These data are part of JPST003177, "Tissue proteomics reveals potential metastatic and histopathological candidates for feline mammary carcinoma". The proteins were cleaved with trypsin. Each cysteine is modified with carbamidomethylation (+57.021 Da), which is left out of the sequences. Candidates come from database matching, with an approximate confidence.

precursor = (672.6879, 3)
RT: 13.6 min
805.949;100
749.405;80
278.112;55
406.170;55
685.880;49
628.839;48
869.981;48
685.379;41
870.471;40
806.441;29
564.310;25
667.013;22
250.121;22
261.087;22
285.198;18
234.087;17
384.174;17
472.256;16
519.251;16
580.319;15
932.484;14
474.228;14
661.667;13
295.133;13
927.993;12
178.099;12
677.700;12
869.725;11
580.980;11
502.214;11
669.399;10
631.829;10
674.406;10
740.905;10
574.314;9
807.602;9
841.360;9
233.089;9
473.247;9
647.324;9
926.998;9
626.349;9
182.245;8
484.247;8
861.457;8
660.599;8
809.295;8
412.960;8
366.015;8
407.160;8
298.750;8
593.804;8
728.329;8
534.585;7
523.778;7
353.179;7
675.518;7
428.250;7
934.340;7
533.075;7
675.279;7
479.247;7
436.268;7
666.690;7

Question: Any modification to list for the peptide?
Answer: None.

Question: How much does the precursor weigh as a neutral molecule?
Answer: 2015.042 Da, where the mass equals 3 times (m/z − 1.00728).

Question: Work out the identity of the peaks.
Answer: y7^2+ at 472.256, y9^2+ at 564.310, y10^2+ at 628.839, y11^2+ at 685.379, y12^2+ at 749.405, y13^2+ at 805.949, y14^2+ at 869.981, y14^3+ at 580.319, y15^2+ at 926.998, b2 at 278.112, b3 at 406.170, b4 at 519.251, y12-17^2+ at 740.905, y14-17^2+ at 861.457, b2-17 at 261.087, a2 at 250.121, p-18^3+ at 666.690, p-17^3+ at 667.013, internal-NQLQ at 484.247, y11^2+ isotope at 685.880

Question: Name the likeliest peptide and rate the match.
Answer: YNQLQLEALRDQQQLR
Estimated confidence: 99%